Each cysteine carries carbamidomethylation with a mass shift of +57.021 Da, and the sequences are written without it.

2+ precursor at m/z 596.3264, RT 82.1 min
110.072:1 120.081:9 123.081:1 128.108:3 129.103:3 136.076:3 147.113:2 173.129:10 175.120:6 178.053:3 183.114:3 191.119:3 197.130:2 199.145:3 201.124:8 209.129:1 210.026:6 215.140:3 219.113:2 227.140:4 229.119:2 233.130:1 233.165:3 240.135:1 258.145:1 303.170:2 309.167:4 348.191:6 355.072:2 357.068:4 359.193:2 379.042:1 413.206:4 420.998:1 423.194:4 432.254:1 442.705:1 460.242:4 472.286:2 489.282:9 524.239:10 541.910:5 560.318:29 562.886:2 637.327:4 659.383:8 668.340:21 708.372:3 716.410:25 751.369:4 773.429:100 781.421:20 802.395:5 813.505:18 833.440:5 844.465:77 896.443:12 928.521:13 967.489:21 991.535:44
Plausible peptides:
* SLFAGGVAGGLSR (confidence 99%)
Modifications: none; Formula: C52H86N16O16; Calculated mass: 1190.6408 Da; Precursor error: -2.1 ppm; Share of listed intensity explained: 61%; Bonds covered: 9 of 12; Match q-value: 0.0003; Source protein: Mitochondrial carrier protein (CHLRE_03g202400v5, A0A2K3DZB9)
Peak assignments: 120.081 immonium F | 173.129 a2+ | 175.120 y1+ | 183.114 b2-H2O+ | 191.119 int FA-CO | 201.124 b2+ | 219.113 int FA | 240.135 int GLS-H2O | 258.145 int GLS | 348.191 b3+ | 432.254 y4+ | 489.282 y5+ | 560.318 y6+ | 659.383 y7+ | 716.410 y8+ | 773.429 y9+ | 844.465 y10+ | 991.535 y11+

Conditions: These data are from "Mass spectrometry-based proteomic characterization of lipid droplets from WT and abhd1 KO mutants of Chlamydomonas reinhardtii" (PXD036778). The biological material was derived from Chlamydomonas reinhardtii. Lipid droplets isolated by sucrose gradient flotation from French-press lysed N-starved cells, detergent and salt washed, trypsin digested, nanoLC-MS/MS on Q Exactive HF, label-free. Experimental condition: material: isolated lipid droplets; treatment: nitrogen starvation; genotype: abhd1-1 knockout. enzyme=trypsin. The mass spectrometer was Q Exactive HF.